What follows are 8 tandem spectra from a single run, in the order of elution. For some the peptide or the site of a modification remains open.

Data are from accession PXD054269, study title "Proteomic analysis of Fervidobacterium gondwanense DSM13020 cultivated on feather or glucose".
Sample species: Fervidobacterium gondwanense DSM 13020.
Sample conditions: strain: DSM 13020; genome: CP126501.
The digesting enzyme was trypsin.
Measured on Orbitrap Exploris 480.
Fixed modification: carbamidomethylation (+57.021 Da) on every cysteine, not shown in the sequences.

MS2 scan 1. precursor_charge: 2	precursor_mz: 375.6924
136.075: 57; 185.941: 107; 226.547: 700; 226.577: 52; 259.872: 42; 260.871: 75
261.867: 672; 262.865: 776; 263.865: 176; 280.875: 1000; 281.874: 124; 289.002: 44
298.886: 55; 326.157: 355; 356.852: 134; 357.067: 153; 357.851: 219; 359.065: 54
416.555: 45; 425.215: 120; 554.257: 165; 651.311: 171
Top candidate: unassigned
Observed mass: 749.370 Da

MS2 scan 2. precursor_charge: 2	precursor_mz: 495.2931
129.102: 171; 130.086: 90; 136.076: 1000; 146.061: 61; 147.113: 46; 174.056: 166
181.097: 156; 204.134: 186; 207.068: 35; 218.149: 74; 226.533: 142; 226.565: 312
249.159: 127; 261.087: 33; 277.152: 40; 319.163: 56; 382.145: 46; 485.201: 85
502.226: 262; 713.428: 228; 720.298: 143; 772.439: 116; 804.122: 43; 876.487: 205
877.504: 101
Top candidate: IYIRPEAK
Conf.: 70%
Also possible: none of these 30%
Observed mass: 988.572 Da
Peak identities:
m/z 136.076: Imm-Y
m/z 713.428: y6
m/z 876.487: y7
m/z 129.102: y1-H2O
m/z 249.159: a2
m/z 772.439: b6
m/z 130.086: y1-NH3
m/z 218.149: y2
m/z 147.113: y1
m/z 277.152: b2

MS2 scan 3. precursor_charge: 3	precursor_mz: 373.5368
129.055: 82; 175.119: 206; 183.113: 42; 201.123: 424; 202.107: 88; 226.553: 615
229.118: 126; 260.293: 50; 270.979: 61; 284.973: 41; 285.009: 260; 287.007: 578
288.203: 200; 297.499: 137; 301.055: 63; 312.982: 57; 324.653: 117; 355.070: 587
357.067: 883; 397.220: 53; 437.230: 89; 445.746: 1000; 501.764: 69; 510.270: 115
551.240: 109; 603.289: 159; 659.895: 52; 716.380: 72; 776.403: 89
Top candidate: VEPGRYEIR
Conf.: 95%
PTMs: none
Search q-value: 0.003
Observed mass: 1117.589 Da
Peak identities:
m/z 445.746: y7^2
m/z 201.123: a2
m/z 175.119: y1
m/z 288.203: y2
m/z 603.289: int(PGRYE)
m/z 297.499: y7^3
m/z 229.118: b2
m/z 510.270: y8^2
m/z 776.403: y6-NH3
m/z 437.230: y7-NH3^2
m/z 397.220: y6^2

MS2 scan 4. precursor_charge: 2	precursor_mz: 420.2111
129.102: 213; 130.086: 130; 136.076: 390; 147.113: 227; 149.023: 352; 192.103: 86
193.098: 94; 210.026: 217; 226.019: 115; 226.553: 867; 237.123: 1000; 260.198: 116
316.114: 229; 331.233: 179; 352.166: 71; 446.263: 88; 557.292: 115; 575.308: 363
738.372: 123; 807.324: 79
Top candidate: TYEDALK
Conf.: 98%
PTMs: none
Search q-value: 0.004
Observed mass: 838.408 Da
Peak identities:
m/z 237.123: a2
m/z 136.076: Imm-Y
m/z 575.308: y5
m/z 316.114: int(EDA)
m/z 147.113: y1
m/z 129.102: y1-H2O
m/z 331.233: y3
m/z 130.086: y1-NH3
m/z 738.372: y6
m/z 260.198: y2
m/z 557.292: y5-H2O
m/z 446.263: y4

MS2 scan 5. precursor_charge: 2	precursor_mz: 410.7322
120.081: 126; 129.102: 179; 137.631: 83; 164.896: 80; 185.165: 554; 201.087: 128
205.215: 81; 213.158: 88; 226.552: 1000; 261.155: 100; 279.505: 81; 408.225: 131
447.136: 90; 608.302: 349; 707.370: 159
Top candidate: LVAEFNK
Conf.: 80%
Also possible: none of these 20%
Observed mass: 819.450 Da
Peak identities:
m/z 185.165: a2
m/z 608.302: y5
m/z 129.102: y1-H2O
m/z 707.370: y6
m/z 408.225: y3
m/z 201.087: int(AE)
m/z 120.081: Imm-F
m/z 261.155: y2
m/z 213.158: b2

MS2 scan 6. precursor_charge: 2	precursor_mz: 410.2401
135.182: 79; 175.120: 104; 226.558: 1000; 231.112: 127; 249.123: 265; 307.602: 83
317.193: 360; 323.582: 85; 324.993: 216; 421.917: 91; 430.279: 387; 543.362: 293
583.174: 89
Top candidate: EFLLAAR
Conf.: 90%
PTMs: none
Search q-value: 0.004
Observed mass: 818.466 Da
Peak identities:
m/z 430.279: y4
m/z 317.193: y3
m/z 543.362: y5
m/z 249.123: a2
m/z 175.120: y1

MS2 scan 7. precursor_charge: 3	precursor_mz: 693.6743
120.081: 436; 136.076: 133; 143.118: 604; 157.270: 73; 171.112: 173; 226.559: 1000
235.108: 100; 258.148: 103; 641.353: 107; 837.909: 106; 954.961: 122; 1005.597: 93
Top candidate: AVFSDYDFELNKEFVQK
Conf.: 60%
Also possible: none of these 40%
Observed mass: 2078.001 Da
Peak identities:
m/z 143.118: a2
m/z 120.081: Imm-F
m/z 171.112: b2
m/z 136.076: Imm-Y
m/z 954.961: y15^2
m/z 641.353: y10^2
m/z 837.909: y13^2
m/z 258.148: y2-NH3
m/z 235.108: int(FS)

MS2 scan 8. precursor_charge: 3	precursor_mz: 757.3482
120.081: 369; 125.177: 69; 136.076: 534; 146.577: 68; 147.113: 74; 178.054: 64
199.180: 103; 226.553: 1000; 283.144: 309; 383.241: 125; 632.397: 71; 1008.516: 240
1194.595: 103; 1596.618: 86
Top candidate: FYGDVSDEYSVSDFYLHVK
Conf.: 60%
Also possible: none of these 40%
Observed mass: 2269.023 Da
Peak identities:
m/z 136.076: Imm-Y
m/z 120.081: Imm-F
m/z 283.144: a2
m/z 1008.516: y8
m/z 383.241: y3
m/z 1194.595: y10
m/z 147.113: y1